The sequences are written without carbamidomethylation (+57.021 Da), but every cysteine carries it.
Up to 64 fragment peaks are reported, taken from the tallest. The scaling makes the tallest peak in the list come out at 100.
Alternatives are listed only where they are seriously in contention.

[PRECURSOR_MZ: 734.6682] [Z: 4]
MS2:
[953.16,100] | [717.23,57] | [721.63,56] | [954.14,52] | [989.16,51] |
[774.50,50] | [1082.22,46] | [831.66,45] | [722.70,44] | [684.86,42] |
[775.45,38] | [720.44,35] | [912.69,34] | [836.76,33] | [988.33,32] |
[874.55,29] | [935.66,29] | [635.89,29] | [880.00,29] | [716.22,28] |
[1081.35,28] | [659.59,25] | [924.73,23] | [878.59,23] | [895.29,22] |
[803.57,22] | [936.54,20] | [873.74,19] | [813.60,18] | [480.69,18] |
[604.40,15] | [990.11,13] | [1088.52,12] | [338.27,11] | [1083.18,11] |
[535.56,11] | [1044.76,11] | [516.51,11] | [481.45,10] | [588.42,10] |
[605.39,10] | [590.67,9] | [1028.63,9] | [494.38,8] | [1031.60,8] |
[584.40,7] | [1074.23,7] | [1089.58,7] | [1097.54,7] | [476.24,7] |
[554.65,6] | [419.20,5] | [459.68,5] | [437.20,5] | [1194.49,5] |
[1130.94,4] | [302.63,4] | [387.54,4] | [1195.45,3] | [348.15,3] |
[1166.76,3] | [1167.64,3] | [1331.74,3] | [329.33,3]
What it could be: {"R[Label:13C(6)15N(4)]IPVQAVWAGWGHASENPK[Label:13C(6)15N(2)]LPELLLK[Label:13C(6)15N(2)]": 0.99}
Elemental formula: C118[13C]18H213N29[15N]8O34 | Calculated monoisotopic mass: 2934.6442 Da | Bonds covered: 13 of 25 | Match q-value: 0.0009 | From protein: Acetyl-CoA carboxylase 1 (ACACA, Q13085) | Protein positions: 199-224 | Order not shown by the fragments: R1-V4, H13-E16, P18-L20, P21-E22, L23-K26
Annotation:
- 953.16: y17^2
- 721.63: y19^3
- 774.50: b7
- 831.66: y15^2
- 720.44: y6
- 988.33: y18^2
- 935.66: b17^2
- 635.89: y17^3
- 659.59: y18^3
- 924.73: y16^2
- 878.59: b16^2
- 480.69: b8^2
- 604.40: b5
- 1088.52: b10
- 338.27: b6^2
- 516.51: b9^2
- 494.38: y4
- 1031.60: b9
- 1089.58: b10 M+1
- 476.24: b4
- 302.63: b5^2
- 1166.76: y21^2
- 1331.74: b12

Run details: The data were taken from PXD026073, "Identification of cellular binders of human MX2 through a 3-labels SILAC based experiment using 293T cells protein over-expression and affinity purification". The sample analysed here came from Homo sapiens. Sample details: strain: 293T; material: cell lysate; extract: streptavidin affinity purification. The peptides come from proteins digested with trypsin. Instrument: LTQ Orbitrap Velos. Fragment m/z values are accurate only to about 0.5.